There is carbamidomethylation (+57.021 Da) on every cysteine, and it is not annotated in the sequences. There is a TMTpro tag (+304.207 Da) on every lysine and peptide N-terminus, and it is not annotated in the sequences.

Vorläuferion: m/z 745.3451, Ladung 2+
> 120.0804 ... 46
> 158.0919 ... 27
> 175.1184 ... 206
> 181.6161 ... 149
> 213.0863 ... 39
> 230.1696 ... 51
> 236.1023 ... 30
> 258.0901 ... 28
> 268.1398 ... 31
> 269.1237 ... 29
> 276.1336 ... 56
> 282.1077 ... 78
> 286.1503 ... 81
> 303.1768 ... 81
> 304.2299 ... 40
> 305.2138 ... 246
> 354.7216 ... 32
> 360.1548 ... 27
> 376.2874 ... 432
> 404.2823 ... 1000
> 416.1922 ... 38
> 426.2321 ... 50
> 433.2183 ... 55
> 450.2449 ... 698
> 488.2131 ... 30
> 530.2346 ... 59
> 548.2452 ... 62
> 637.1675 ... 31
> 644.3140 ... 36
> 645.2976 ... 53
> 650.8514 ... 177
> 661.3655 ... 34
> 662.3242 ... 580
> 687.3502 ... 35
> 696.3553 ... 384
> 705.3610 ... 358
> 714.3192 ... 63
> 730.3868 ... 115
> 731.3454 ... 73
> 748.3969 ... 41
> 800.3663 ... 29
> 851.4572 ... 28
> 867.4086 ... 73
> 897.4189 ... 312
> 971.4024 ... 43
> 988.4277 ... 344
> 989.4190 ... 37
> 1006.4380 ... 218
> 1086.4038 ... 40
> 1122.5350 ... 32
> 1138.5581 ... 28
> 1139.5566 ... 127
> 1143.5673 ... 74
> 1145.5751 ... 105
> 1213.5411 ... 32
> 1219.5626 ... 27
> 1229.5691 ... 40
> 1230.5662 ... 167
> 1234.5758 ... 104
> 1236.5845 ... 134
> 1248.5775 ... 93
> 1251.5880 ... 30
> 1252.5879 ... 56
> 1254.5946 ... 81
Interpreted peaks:
mz,ion
175.1184,y1+ +R
303.1768,y2+ +Q
450.2449,y3+ +F
662.3242,y5+ +PD
1086.4038,y8+ +PCS[+79.9663]
404.2823,b1+ +V
661.3655,b3+ +PC
158.0919,y1-NH3+
286.1503,y2-NH3+
433.2183,y3-NH3+
548.2452,y4-NH3+
644.3140,y5-H2O+
645.2976,y5-NH3+
731.3454,y6-H3PO4+
988.4277,y8-H3PO4+
730.3868,b4-H3PO4+
376.2874,a1+
696.3553,precursor-H3PO4++
213.0863,PD internal
258.0901,PC internal
276.1336,FQ internal
360.1548,PDF internal
488.2131,PDFQ internal
637.1675,PCS[+79.9663]PD internal
120.0804,Imm-F
305.2138,tag ion
Top hit: VPCS[+79.9663]PDFQR (confident, 99%)
Formula: C55[13C]7H98N15[15N]2O21PS | Calculated mass: 1488.6757 Da | Matched intensity: 61% | Bonds covered: 6 of 8 | Protein match: Very large A-kinase anchor protein (CRYBG3, Q68DQ2) | Protein positions: 392-400 | Residues the ladder does not order: P2-C3, P5-D6

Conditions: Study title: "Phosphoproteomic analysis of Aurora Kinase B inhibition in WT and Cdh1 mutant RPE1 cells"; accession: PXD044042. Origin (species): Homo sapiens. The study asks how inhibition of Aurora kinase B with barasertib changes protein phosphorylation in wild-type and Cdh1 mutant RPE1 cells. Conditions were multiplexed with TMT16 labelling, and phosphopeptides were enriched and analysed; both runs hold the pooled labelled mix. Sample conditions: strain: RPE1; material: cells; tmt mix: wild type and Cdh1 mutant, barasertib and untreated. Digestion was done with trypsin. Data were collected with HCD fragmentation on Orbitrap Eclipse.